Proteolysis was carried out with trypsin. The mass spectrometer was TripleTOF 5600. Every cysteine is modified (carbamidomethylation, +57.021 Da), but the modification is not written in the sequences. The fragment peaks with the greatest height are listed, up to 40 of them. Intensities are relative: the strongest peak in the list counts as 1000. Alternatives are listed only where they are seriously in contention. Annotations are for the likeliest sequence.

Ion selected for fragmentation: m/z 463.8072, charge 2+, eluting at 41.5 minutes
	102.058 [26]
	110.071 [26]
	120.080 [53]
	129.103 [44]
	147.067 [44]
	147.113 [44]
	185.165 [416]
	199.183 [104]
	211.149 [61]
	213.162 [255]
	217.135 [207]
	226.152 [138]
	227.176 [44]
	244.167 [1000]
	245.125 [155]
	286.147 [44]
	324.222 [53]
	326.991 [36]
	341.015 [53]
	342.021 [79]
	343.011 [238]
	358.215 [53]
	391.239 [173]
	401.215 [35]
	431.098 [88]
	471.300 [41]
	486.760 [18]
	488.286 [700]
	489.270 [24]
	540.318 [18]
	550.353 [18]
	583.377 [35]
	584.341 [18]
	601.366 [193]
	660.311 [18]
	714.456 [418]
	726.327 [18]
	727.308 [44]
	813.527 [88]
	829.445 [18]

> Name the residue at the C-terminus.
Lysine (K).

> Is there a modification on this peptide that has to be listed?
No modifications to list.

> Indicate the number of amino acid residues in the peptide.
8 amino acid residues.

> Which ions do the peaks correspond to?
147.113 (y1 +K) | 244.167 (y2 +P) | 391.239 (y3 +F) | 488.286 (y4 +P) | 601.366 (y5 +L) | 714.456 (y6 +I) | 813.527 (y7 +V) | 213.162 (b2 +LV) | 129.103 (y1-H2O) | 584.341 (y5-NH3) | 185.165 (a2) | 199.183 (int IL-CO) | 227.176 (int IL) | 358.215 (int LPF) | 471.300 (int ILPF) | 120.080 (F immonium)

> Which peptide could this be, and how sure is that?
LVILPFPK
Match probability: 0.99
Next best: n/a

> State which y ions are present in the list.
y1, y2, y3, y4, y5, y6 and y7.

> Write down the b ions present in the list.
b2.

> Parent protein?
Fetuin B (FETUB, G1SEK8), residues 388 to 395.